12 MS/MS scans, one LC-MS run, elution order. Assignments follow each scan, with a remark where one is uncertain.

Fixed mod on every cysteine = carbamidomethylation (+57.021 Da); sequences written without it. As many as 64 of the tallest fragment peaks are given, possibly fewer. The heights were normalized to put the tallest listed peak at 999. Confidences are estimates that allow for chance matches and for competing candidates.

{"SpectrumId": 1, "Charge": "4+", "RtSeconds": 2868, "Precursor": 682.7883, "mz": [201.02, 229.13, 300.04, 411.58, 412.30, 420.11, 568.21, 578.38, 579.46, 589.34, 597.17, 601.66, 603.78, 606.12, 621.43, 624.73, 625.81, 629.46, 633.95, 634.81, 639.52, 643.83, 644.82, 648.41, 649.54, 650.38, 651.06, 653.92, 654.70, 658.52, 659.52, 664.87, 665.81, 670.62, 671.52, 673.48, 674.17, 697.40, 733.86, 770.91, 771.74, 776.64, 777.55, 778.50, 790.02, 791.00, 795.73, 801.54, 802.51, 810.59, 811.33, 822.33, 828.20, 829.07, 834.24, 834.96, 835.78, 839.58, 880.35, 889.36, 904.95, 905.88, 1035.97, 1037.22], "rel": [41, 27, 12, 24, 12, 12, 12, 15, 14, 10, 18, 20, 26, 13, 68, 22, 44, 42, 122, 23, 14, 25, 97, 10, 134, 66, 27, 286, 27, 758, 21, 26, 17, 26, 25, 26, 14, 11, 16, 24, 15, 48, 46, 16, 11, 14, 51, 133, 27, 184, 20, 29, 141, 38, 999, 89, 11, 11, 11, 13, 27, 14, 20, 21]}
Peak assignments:
b2+	229.13
y16-H2O+++ or y16-NH3+++	633.95
precursor-H3PO4++++	658.52
y22-H3PO4+++	801.54
y21+++	810.59
y7+	822.33
y22-H2O+++	828.20
y22+++	834.24
b15++	834.96
b17-H3PO4++	904.95
y18++	1035.97
Top candidate: DIATEKPGS[Phospho]PVKST[Phospho]PAS[Phospho]PVQS[Phospho]PSK
Conf.: 30%
Alternative assignments: DIATEKPGS[Phospho]PVKS[Phospho]TPAS[Phospho]PVQS[Phospho]PSK (25%); DIATEKPGS[Phospho]PVKS[Phospho]T[Phospho]PASPVQS[Phospho]PSK (10%); DIATEKPGS[Phospho]PVKSTPAS[Phospho]PVQS[Phospho]PS[Phospho]K (5%)
Neutral mass: 2727.124 Da

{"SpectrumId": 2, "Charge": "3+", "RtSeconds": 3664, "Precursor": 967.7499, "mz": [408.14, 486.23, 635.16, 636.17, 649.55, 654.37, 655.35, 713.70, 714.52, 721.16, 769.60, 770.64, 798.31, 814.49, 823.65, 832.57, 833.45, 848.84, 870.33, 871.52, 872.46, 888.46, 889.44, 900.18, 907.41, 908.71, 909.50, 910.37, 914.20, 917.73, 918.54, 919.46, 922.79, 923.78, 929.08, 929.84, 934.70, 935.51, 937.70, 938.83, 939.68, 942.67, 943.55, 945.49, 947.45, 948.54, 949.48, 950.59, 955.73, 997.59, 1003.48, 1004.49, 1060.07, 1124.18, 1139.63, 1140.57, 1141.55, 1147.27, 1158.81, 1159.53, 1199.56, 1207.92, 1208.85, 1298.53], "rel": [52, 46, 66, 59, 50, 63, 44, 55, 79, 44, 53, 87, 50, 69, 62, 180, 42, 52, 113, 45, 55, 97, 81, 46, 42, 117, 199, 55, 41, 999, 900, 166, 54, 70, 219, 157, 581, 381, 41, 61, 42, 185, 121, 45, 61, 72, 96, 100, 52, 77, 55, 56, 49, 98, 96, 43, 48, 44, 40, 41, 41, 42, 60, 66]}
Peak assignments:
y4+	486.23
y6+	654.37
b17-H3PO4++	832.57
b9+	907.41
precursor-H3PO4+++	934.70
b19-H3PO4++	945.49
y18-H3PO4++	948.54
a10+	950.59
y18++	997.59
b20++	1060.07
b21++	1124.18
y10+	1139.63
y10+ 13C	1140.57
b11+	1141.55
Top candidate: NGADHLLADAYSGHDGS[Phospho]PEMQPAPQNK isolated at M+1
Conf.: 80%
Alternative assignments: NGADHLLADAYS[Phospho]GHDGSPEMQPAPQNK isolated at M+1 (10%)
Taxon: Mus musculus; Neutral mass: 2900.228 Da (M+1 peak)

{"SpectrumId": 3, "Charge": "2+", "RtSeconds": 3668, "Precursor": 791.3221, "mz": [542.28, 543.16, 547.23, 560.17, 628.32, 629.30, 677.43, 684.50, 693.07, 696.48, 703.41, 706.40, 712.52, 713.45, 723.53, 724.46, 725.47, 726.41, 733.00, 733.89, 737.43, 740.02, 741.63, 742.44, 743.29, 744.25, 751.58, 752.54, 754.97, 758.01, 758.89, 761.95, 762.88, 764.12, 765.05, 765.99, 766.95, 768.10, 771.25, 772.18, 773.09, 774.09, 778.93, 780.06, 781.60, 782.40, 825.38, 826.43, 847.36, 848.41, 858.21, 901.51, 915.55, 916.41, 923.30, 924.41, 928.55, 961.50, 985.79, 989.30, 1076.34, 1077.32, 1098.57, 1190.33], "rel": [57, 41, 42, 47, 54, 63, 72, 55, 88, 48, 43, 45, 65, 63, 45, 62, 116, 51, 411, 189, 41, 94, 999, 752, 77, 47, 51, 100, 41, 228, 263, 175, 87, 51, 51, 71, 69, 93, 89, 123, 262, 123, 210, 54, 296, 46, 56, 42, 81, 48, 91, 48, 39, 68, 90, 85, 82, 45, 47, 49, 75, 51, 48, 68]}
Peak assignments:
precursor-H3PO4++	741.63
y7+	858.21
y8+	989.30
y9+	1076.34
y9+ 13C	1077.32
y10+	1190.33
Top candidate: GGLYNSMDS[Phospho]LDSNK isolated at M+1
Conf.: 50%
Alternative assignments: GGLYNSMDSLDS[Phospho]NK isolated at M+1 (45%)
Taxon: Mus musculus; Neutral mass: 1580.630 Da (M+1 peak)

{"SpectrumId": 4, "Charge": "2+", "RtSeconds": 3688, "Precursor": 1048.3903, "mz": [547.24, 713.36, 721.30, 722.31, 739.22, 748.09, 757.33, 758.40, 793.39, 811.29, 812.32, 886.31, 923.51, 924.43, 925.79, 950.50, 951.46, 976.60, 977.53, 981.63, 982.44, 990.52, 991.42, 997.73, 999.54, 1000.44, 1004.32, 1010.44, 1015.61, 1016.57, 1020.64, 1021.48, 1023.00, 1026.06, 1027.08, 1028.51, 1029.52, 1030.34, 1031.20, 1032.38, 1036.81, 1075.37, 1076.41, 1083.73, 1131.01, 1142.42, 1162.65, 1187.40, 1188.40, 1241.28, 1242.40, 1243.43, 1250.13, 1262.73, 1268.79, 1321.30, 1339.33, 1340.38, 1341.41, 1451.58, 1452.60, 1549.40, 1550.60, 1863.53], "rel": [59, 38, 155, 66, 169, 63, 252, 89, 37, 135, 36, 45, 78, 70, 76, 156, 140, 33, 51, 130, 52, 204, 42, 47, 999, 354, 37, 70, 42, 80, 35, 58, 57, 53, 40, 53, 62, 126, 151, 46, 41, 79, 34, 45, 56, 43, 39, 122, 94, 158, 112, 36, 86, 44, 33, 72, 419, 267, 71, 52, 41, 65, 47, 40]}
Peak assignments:
y7-H3PO4+	713.36
b8-H2O+	739.22
b8+	757.33
b8+ 13C	758.40
y7+	811.29
y7+ 13C	812.32
b10-H3PO4+	923.51
precursor-H3PO4++	999.54
b10-NH3+	1004.32
b10+	1021.48
y9+	1075.37
y9+ 13C	1076.41
b12-H3PO4+	1187.40
b12-H3PO4+ 13C	1188.40
y11-H3PO4+	1241.28
y11-H2O+	1321.30
y11+	1339.33
y11+ 13C	1340.38
Top candidate: MGPSSSPIPS[Phospho]PS[Phospho]PS[Phospho]PTDSK
Conf.: 60%
Alternative assignments: MGPSSSPIPS[Phospho]PS[Phospho]PSPTDS[Phospho]K (20%); MGPSSSPIPS[Phospho]PS[Phospho]PSPT[Phospho]DSK (10%)
Taxon: Mus musculus; Neutral mass: 2094.766 Da

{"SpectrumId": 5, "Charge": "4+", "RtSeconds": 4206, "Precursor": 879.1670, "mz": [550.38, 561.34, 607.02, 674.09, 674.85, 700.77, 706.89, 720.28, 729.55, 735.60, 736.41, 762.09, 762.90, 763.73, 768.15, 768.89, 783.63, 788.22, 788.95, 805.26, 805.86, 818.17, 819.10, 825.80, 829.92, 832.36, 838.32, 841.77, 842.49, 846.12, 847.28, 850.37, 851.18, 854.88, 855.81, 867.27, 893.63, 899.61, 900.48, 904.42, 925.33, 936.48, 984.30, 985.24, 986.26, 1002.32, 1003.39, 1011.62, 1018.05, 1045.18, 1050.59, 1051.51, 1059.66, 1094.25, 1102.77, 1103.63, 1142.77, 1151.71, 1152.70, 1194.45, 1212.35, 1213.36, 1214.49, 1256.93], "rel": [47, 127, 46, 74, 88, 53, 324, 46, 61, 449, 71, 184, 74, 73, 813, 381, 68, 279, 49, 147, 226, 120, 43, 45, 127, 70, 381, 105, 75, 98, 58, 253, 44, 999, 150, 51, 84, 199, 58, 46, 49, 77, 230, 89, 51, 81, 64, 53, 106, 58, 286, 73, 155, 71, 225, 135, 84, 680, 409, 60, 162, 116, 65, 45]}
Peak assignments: -
Top candidate: no reliable match
Neutral mass: 3512.639 Da

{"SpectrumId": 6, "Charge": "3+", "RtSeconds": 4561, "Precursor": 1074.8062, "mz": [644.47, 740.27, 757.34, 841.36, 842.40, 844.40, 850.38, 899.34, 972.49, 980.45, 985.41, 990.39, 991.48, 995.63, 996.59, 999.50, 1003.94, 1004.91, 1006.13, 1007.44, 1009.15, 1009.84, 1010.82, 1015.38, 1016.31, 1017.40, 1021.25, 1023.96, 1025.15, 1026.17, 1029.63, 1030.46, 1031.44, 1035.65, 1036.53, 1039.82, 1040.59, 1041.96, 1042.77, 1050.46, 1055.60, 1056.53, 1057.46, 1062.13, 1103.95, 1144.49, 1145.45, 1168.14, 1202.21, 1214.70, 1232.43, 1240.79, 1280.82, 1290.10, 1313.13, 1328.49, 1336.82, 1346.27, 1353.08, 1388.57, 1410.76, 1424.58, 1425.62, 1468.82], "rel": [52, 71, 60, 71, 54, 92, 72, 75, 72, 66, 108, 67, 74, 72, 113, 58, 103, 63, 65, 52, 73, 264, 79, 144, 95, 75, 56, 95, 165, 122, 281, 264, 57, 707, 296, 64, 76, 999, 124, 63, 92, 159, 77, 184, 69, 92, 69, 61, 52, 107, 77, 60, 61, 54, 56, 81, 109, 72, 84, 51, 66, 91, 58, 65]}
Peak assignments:
y6-NH3+	740.27
y6+	757.34
b15-H3PO4++	850.38
y17-H3PO4++	999.50
y8+	1015.38
y8+ 13C	1016.31
b9+	1025.15
b9+ 13C	1026.17
precursor-H3PO4+++	1041.96
b19++	1103.95
y10+	1214.70
y22++	1328.49
b23-H2O++	1336.82
y12+	1424.58
y12+ 13C	1425.62
Top candidate: SVVNS[Phospho]PHHSTQS[Phospho]DTCPLAQEEILEINR isolated at M+1
Conf.: 25%
Alternative assignments: SVVNS[Phospho]PHHS[Phospho]TQSDTCPLAQEEILEINR isolated at M+1 (15%); S[Phospho]VVNS[Phospho]PHHSTQSDTCPLAQEEILEINR isolated at M+1 (10%); SVVNS[Phospho]PHHSTQSDT[Phospho]CPLAQEEILEINR isolated at M+1 (10%)
Neutral mass: 3221.397 Da (M+1 peak)

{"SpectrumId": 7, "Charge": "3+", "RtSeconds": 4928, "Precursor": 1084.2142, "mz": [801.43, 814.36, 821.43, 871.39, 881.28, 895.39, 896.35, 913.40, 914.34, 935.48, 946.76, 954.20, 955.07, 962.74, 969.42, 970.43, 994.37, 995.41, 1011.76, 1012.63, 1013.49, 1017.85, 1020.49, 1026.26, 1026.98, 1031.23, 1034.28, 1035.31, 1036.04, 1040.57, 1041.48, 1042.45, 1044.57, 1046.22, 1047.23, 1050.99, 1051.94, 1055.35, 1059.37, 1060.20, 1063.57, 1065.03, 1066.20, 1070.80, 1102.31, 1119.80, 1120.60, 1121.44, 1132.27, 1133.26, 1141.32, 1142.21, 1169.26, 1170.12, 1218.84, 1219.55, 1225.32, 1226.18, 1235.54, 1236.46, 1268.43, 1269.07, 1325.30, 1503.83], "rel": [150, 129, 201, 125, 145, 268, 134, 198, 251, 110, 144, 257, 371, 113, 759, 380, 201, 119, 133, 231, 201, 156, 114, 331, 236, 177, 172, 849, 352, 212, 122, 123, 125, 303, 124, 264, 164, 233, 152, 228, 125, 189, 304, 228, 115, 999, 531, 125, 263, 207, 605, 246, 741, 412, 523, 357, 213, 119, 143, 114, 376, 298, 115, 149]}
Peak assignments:
y7+	801.43
b7+	814.36
b8+	913.40
y28+++	955.07
y9+	969.42
y9+ 13C	970.43
b19++	1011.76
b9+	1012.63
y10+	1040.57
y10+ 13C	1041.48
b20-H2O++	1046.22
b20++	1055.35
y22-H3PO4++ or y21++	1070.80
y22++	1119.80
b22++ or y11+	1141.32
y23++	1169.26
y24++	1218.84
b24++	1225.32
y25++	1268.43
Top candidate: EEELTLVVVPRPEGVGTESSTAPAPS[Phospho]PPVPK isolated at M+1
Conf.: 90%
Formula: C140H230N35O51P; Calculated monoisotopic mass: 3248.6218 Da; Share of listed intensity explained: 42%; Bond coverage: 10 of 30; Taxon: Mus musculus; Neutral mass: 3249.621 Da (M+1 peak)

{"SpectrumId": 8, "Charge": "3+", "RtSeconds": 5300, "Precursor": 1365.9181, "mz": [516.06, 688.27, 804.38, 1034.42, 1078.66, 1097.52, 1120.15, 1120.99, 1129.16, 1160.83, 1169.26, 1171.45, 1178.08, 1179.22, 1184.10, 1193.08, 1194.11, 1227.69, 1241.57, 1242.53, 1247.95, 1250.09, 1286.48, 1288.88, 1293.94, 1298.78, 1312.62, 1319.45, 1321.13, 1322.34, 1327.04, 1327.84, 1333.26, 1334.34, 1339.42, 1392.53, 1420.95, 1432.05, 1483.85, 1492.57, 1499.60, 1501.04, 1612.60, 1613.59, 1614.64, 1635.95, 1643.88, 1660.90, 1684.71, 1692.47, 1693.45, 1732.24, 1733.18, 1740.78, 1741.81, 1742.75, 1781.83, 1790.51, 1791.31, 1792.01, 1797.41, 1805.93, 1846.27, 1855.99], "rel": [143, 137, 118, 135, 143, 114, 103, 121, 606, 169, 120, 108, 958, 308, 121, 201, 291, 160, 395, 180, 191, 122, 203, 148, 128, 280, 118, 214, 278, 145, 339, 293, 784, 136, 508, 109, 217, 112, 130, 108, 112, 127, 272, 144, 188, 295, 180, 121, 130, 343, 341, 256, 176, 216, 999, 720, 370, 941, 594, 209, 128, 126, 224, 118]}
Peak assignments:
b5+	516.06
b22++	1160.83
y20++	1178.08
y21-H3PO4++	1193.08
y32+++	1194.11
y22++	1298.78
precursor-H3PO4+++	1333.26
y26-H2O++	1483.85
y26++	1492.57
b15+	1499.60
b16+	1612.60
b16+ 13C	1613.59
y30++	1692.47
b17+	1740.78
y31++	1741.81
y32++	1790.51
y33-H3PO4++	1805.93
Top candidate: DSALEPVNGEVMDAALKPS[Phospho]LTTEDEDSTS[Phospho]EGLEEDLK isolated at M+1
Conf.: 15%
Alternative assignments: DSALEPVNGEVMDAALKPSLTTEDEDS[Phospho]TS[Phospho]EGLEEDLK isolated at M+1 (10%); DSALEPVNGEVMDAALKPS[Phospho]LTTEDEDS[Phospho]TSEGLEEDLK isolated at M+1 (10%); DSALEPVN[Deamidated]GEVMDAALKPSLTTEDEDST[Phospho]S[Phospho]EGLEEDLK (5%)
Neutral mass: 4094.732 Da (M+1 peak)

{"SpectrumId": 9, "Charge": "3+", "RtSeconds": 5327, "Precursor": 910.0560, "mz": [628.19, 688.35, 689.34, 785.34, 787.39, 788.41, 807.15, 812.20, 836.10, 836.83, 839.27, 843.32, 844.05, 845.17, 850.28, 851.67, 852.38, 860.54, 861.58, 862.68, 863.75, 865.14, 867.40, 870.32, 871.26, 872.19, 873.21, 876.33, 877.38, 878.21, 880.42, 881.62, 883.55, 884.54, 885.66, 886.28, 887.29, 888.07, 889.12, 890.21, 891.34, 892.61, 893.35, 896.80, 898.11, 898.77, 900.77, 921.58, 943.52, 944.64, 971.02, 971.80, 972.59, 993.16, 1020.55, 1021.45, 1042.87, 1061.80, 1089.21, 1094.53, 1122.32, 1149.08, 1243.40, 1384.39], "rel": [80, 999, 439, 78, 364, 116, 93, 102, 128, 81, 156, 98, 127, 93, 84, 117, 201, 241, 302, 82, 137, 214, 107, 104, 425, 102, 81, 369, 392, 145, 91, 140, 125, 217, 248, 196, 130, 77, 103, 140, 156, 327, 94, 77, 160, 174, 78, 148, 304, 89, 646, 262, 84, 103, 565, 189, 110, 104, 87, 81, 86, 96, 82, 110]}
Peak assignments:
y6+	688.35
y6+ 13C	689.34
y7+	787.39
y7+ 13C	788.41
b15-H3PO4++	844.05
precursor-H3PO4+++	877.38
b15++	892.61
y9+	943.52
y9+ 13C	944.64
b17++	971.02
b8+	993.16
b18++	1020.55
b11+	1384.39
Top candidate: IS[Phospho]DS[Phospho]DISDYEVDDGIGVVPPVGYR isolated at M+1
Conf.: 30%
Alternative assignments: ISDS[Phospho]DIS[Phospho]DYEVDDGIGVVPPVGYR isolated at M+1 (20%); IS[Phospho]DSDIS[Phospho]DYEVDDGIGVVPPVGYR isolated at M+1 (20%); ISDS[Phospho]DISDY[Phospho]EVDDGIGVVPPVGYR isolated at M+1 (5%)
Neutral mass: 2727.146 Da (M+1 peak)

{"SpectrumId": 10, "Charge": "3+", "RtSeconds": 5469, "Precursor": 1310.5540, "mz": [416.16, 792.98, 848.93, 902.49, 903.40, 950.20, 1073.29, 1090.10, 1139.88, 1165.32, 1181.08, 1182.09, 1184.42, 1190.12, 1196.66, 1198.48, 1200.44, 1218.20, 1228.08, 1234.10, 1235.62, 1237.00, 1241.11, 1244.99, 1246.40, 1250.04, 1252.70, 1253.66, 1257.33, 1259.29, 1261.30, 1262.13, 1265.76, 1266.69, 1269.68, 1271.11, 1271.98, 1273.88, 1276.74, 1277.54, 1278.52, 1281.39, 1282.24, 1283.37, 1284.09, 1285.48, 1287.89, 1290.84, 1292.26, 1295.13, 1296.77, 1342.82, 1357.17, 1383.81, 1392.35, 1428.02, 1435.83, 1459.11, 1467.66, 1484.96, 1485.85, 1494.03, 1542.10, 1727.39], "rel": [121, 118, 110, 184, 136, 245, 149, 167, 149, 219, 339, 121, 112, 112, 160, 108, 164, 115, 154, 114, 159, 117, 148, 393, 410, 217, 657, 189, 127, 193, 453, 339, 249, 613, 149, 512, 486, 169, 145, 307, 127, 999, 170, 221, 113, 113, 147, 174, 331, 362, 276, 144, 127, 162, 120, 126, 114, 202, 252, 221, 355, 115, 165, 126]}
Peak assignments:
y3+	416.16
y14++	848.93
y7+	902.49
y7+ 13C	903.40
y16++	950.20
y18++	1073.29
y20++	1181.08
y22++	1259.29
precursor-H3PO4+++	1277.54
y33+++	1281.39
b23++	1283.37
b24-H3PO4++	1285.48
y26++	1484.96
y27++	1542.10
Top candidate: SQEDEEEISTS[Phospho]PGVSEFVSDAFDTCSLNQEDLRK isolated at M+1
Conf.: 50%
Alternative assignments: S[Phospho]QEDEEEISTSPGVSEFVSDAFDTCSLNQEDLRK isolated at M+1 (10%); SQEDEEEIST[Phospho]SPGVSEFVSDAFDTCSLNQEDLRK isolated at M+1 (10%); SQEDEEEIS[Phospho]TSPGVSEFVSDAFDTCSLNQEDLRK isolated at M+1 (5%)
Neutral mass: 3928.640 Da (M+1 peak)

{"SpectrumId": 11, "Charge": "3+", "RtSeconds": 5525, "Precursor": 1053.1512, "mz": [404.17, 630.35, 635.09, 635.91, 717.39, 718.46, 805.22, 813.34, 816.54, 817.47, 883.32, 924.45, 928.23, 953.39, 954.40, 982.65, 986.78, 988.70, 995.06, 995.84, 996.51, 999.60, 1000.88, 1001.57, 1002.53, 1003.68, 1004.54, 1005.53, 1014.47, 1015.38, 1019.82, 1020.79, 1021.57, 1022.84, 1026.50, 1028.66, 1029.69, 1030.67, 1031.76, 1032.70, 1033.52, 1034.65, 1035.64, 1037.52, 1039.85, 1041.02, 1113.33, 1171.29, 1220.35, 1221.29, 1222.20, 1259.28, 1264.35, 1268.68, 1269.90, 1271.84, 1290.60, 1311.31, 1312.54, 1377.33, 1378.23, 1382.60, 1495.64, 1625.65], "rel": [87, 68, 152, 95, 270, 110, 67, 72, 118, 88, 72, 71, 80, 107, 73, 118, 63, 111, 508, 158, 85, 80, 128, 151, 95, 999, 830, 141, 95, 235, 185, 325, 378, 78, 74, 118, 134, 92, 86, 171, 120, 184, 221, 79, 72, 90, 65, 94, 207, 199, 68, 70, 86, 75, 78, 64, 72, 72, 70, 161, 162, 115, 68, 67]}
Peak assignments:
y3+	404.17
y5+	630.35
y6+	717.39
y6+ 13C	718.46
b14++	813.34
y7+	816.54
b9-H3PO4+	924.45
y17++	953.39
y18++	1003.68
b21++ or b22-H3PO4++	1171.29
b22++	1220.35
b23++	1264.35
b25++	1377.33
y27++	1495.64
b14+	1625.65
Top candidate: S[Phospho]QAIVNQNSETELMLEGDDDAVSLLQEK isolated at M+1
Conf.: 80%
Alternative assignments: SQAIVNQNS[Phospho]ETELMLEGDDDAVSLLQEK isolated at M+1 (5%)
Taxon: Mus musculus; Neutral mass: 3156.432 Da (M+1 peak)

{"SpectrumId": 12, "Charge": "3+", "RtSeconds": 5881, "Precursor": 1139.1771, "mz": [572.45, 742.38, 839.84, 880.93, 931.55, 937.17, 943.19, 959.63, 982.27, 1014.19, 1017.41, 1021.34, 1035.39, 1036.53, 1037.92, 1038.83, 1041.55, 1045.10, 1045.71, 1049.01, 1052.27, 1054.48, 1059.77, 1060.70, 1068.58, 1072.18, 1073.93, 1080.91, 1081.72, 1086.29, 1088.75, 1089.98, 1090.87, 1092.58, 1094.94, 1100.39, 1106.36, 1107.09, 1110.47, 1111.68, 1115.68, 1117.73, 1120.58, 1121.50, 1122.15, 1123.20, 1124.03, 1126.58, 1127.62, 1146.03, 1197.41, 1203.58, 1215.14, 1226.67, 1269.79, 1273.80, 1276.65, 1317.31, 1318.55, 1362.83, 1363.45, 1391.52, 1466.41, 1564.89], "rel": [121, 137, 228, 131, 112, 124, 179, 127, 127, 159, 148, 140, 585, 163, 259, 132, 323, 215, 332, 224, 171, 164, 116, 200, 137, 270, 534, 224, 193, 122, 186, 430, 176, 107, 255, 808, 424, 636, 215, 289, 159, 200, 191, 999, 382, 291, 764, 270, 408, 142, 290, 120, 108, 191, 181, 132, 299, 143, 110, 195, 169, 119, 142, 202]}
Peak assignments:
y5+	572.45
y12++	742.38
y8+	931.55
y17++	1049.01
y18++	1106.36
b12+	1203.58
y22++	1269.79
Top candidate: DSSLSQVCSPAADPEEEEPVY[Phospho]IEMVGNILR isolated at M+1
Conf.: 60%
Neutral mass: 3414.509 Da (M+1 peak)

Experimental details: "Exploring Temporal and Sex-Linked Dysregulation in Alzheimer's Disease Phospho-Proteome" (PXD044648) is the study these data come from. The biological material was derived from Mus musculus. Experimental condition: material: hippocampus; time: 9 months of age; extract: TiO2-enriched phosphopeptides. The peptides result from digestion with trypsin. Which instrument and fragmentation? LTQ Orbitrap Elite and CID. Expect fragment mass errors of up to 0.5 m/z.